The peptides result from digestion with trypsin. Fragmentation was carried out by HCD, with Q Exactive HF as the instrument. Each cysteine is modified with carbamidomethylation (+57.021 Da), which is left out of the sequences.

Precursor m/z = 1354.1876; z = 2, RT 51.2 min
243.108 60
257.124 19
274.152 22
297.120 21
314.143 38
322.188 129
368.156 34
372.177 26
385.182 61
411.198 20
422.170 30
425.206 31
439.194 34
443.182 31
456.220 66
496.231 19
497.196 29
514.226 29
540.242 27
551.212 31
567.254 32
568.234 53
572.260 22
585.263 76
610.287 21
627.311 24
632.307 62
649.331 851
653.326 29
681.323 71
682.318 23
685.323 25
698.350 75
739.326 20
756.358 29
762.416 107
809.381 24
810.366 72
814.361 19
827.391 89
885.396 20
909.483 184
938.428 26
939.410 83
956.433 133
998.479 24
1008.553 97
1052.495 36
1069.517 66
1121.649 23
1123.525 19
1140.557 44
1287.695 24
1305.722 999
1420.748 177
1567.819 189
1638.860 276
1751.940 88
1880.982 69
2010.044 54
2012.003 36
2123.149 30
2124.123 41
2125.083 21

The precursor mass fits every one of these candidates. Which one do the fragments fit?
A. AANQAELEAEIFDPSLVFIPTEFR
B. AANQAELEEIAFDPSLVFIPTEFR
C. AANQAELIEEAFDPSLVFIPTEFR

Answer: B, AANQAELEEIAFDPSLVFIPTEFR. A count of matched b and y ions gives 18 for A, 20 for B and 18 for C.

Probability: 99%
Fragment ions:
int(NQ)	243.108
b3	257.124
y2	322.188
b4-NH3	368.156
int(ELE)	372.177
b4	385.182
b5-NH3	439.194
b5	456.220
b6-H2O	567.254
b6-NH3	568.234
b6	585.263
y5-NH3	632.307
y5	649.331
b7-NH3	681.323
b7	698.350
y6	762.416
b8-H2O	809.381
b8-NH3	810.366
b8	827.391
y7	909.483
b9-H2O	938.428
b9-NH3	939.410
b9	956.433
y8	1008.553
b10-NH3	1052.495
b10	1069.517
b11-NH3	1123.525
b11	1140.557
y11	1305.722
y12	1420.748
y13	1567.819
y14	1638.860
y15	1751.940
y16	1880.982